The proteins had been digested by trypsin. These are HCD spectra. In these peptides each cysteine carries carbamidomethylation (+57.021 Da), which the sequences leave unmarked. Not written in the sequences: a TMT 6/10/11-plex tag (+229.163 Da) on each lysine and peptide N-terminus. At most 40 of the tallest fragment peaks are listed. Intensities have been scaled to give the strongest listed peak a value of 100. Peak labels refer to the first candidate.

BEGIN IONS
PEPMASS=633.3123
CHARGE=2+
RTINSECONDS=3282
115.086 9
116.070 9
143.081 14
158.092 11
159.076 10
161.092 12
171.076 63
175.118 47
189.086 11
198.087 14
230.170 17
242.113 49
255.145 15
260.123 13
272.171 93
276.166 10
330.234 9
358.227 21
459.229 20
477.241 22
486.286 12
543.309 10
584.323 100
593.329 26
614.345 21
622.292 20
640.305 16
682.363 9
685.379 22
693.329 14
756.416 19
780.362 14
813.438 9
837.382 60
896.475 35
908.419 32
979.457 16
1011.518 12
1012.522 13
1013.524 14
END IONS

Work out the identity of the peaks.
115.086 AA-CO internal
143.081 AA internal
158.092 y1-NH3
175.118 y1
230.170 cleaved tag
255.145 y2-NH3
272.171 y2
330.234 a1
358.227 b1
486.286 b2
543.309 b3
584.323 precursor-H3PO4(2+)
614.345 b4
682.363 y8-H3PO4
685.379 b5
756.416 b6
813.438 b7
896.475 b8-H3PO4

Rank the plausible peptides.
QQGAAAGT(+79.97)PR
Conf.: 99%

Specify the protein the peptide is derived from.
Dynein heavy chain (CHLRE_01g021950v5, A0A2K3E6A9), residues 6395 to 6404.

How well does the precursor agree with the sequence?
The theoretical m/z is 633.3137, which gives an error of -2.2 ppm.